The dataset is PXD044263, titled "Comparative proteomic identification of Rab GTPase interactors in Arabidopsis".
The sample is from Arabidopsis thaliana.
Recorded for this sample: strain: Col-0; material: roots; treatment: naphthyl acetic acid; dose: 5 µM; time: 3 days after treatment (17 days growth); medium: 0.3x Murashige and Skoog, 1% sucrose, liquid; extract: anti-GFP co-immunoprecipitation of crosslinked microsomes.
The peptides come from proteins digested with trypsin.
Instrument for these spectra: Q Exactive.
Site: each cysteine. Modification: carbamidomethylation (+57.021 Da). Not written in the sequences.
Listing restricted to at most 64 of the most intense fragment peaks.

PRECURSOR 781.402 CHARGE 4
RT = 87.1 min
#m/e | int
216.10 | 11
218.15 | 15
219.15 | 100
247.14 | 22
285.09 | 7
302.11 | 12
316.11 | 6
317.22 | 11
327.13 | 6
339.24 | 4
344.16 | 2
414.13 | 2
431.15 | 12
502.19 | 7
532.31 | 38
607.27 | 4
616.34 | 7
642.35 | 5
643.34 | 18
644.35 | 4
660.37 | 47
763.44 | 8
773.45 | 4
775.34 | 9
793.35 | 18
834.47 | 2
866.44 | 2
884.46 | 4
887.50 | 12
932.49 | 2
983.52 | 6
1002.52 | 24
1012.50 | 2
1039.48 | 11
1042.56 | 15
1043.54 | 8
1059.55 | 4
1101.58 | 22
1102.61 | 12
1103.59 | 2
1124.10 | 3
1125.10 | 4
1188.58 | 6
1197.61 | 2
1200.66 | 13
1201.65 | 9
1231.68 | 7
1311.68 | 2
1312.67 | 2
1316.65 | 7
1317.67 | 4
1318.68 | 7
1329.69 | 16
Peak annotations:
218.15  y2
317.22  y3
532.31  y5
660.37  y6
773.45  y7
887.50  y8
1002.52  y9
1101.58  y10
1200.66  y11
1329.69  y12
834.47  y15²⁺
1042.56  y19²⁺
1124.10  y20²⁺
247.14  b2
1039.48  b8
642.35  y6-H2O
643.34  y6-NH3
1311.68  y12-H2O
1312.67  y12-NH3
219.15  a2
216.10  internal-QS
302.11  internal-WD
316.11  internal-DEA
339.24  internal-PLK
502.19  internal-WDEA
Call: FVWDEAKYPTMSPLKEVVDNIQSQVAK
Certainty: 0.99
Alternative assignments: none found
Elemental formula: C142H220N34O43S | Theoretical neutral mass: 3121.5794 Da | Matched intensity: 72% | Measured neutral mass: 3121.579 Da